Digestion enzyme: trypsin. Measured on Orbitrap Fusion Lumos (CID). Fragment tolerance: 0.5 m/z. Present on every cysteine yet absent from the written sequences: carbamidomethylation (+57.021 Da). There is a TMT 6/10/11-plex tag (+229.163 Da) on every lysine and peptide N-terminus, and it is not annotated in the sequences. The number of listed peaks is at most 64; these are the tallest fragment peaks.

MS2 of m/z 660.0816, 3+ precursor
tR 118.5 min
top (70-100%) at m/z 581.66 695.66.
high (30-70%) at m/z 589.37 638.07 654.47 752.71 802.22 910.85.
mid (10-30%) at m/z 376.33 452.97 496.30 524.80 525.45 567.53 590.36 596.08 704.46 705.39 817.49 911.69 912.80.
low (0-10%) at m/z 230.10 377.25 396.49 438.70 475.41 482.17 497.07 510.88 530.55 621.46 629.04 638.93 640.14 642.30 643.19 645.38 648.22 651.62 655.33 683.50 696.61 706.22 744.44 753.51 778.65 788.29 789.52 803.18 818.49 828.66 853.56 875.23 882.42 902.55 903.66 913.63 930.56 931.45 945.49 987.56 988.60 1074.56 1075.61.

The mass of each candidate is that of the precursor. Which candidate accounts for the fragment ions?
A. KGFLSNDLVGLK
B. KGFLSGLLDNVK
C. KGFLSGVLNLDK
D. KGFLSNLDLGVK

Select B (KGFLSGLLDNVK).

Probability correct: 0.99
Annotated peaks:
mz,ion
376.33,y1
377.25,y1 13C
396.49,b3^2
452.97,b4^2
475.41,y2
496.30,b5^2
524.80,b6^2
581.66,b7^2
589.37,y3
590.36,y3 13C
638.07,b8^2
654.47,parent-H2O^3
695.66,b9^2
704.46,y4
705.39,y4 13C
752.71,b10^2
802.22,b11^2
817.49,y5
818.49,y5 13C
930.56,y6
987.56,y7
988.60,y7 13C